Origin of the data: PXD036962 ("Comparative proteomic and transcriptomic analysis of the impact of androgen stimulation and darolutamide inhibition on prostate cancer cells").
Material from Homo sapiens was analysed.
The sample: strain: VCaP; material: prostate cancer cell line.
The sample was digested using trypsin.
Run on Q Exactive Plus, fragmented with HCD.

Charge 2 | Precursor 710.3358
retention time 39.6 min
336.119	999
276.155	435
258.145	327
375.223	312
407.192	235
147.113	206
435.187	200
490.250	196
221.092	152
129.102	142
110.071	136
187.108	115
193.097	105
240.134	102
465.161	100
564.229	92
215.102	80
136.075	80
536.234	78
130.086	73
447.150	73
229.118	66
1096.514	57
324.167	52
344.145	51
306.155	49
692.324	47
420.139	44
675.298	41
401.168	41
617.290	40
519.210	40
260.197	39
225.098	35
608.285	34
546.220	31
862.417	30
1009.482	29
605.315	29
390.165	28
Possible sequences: {"SVHSFAADSEELK": 0.90}
Calculated monoisotopic mass: 1418.6678 Da
Error: -7.6 ppm
Intensity explained: 21%
Bond coverage: 7 of 12
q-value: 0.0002
Protein: FYVE, RhoGEF and PH domain-containing protein 4 (FGD4, Q96M96)
Residues: 716-728
Species: Homo sapiens
Precursor neutral mass: 1418.657 Da
Order not fixed by the main ion series: S1-V2, A6-D8, S9-E11
Peak annotations: 110.07 is imm. H, 129.10 is y(1)-H2O, 130.09 is y(1)-NH3, 147.11 is y(1), 187.11 is b(2), 260.20 is y(2), 306.16 is b(3)-H2O, 324.17 is b(3), 605.32 is y(5), 608.29 is y(11)-H2O++, 617.29 is y(11)++, 862.42 is y(8), 1009.48 is y(9), 1096.51 is y(10)